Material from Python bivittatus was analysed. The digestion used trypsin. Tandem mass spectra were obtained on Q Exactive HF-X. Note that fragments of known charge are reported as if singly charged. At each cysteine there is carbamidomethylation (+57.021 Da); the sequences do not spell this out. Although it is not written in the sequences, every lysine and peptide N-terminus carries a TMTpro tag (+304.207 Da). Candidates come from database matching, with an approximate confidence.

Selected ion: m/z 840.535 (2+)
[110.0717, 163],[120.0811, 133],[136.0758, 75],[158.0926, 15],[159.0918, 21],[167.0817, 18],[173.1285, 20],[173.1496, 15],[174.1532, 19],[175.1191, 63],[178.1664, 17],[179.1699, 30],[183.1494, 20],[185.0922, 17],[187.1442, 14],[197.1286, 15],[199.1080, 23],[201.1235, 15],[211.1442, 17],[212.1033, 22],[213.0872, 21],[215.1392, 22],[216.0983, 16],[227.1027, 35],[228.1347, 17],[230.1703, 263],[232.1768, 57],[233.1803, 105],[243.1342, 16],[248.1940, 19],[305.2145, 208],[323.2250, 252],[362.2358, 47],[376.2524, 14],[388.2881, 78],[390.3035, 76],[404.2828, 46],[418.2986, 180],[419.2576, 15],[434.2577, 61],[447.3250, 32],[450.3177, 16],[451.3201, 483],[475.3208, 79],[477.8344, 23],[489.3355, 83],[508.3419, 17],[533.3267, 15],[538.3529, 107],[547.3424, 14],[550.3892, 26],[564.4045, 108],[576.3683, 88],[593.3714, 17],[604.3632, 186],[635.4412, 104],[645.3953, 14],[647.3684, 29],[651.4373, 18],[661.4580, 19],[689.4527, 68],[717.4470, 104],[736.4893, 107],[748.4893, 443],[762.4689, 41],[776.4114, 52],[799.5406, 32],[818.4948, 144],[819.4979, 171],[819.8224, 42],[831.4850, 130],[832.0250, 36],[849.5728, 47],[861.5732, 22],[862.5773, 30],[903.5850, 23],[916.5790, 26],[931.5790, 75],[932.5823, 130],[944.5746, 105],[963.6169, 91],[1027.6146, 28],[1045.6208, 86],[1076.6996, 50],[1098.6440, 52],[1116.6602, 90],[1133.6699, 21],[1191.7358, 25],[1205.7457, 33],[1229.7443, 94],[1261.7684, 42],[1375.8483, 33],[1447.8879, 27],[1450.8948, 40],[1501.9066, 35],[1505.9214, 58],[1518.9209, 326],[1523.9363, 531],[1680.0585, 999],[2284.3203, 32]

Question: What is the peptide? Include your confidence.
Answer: {"GLEINLTALK": 0.99}

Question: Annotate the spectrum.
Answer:
intact tag: 305.2145
b1: 362.2358
a2: 447.3250
y1: 451.3201
b2: 475.3208
y2: 564.4045
a3: 576.3683
b3: 604.3632
y3: 635.4412
a4: 689.4527
b4: 717.4470
y4: 736.4893
b5: 831.4850
prec-NH3++: 832.0250
y5: 849.5728
a6: 916.5790
b6: 944.5746
y6: 963.6169
b7-H2O: 1027.6146
b7: 1045.6208
y7: 1076.6996
b8-H2O: 1098.6440
b8: 1116.6602
y8: 1205.7457
b9: 1229.7443
prec: 1680.0585

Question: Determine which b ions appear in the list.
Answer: b1, b2, b3, b4, b5, b6, b7, b8 and b9.

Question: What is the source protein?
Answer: N-alpha-acetyltransferase 25, NatB auxiliary subunit (NAA25, A0A9F2R1U4), residues 882 to 891.